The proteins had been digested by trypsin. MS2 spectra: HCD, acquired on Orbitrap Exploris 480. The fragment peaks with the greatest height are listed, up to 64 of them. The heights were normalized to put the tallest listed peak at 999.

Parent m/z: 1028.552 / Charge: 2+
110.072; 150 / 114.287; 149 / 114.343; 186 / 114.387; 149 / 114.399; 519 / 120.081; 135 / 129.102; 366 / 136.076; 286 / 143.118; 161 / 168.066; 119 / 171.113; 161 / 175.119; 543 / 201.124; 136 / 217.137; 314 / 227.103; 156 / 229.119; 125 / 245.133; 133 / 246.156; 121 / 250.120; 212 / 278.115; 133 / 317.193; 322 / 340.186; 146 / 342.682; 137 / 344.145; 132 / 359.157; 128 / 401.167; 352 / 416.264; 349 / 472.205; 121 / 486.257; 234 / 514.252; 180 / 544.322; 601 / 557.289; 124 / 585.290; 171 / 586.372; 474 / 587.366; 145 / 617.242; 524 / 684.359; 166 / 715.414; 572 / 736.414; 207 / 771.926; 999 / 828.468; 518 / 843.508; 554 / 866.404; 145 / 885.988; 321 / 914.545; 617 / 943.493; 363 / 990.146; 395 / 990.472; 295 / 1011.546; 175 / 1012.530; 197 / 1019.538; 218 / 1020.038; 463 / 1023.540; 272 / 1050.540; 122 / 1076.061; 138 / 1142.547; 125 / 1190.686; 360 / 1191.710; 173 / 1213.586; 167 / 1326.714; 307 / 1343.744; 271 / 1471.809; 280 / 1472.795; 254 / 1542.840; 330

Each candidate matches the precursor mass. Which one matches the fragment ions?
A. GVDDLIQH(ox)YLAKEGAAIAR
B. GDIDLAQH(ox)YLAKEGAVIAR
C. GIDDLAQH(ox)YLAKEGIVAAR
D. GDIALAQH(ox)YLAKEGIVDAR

C

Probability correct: 0.90
Peak annotations:
ion	m/z
immonium H	110.07
immonium Y	136.08
a2	143.12
b2	171.11
y1	175.12
internal ID-CO	201.12
internal ID	229.12
y2	246.16
y3	317.19
internal IDD	344.15
b4	401.17
y4	416.26
a5	486.26
b5	514.25
b6	585.29
y6	586.37
y7	715.41
y13²⁺	736.41
y14²⁺	771.93
y15²⁺	828.47
y8	843.51
b8	866.40
y16²⁺	885.99
y9	914.55
y17²⁺	943.49
prec-H2O²⁺	1019.54
prec-NH3²⁺	1020.04
b10	1142.55
y11	1190.69
b11	1213.59
y12-NH3	1326.71
y12	1343.74
y13	1471.81
y14	1542.84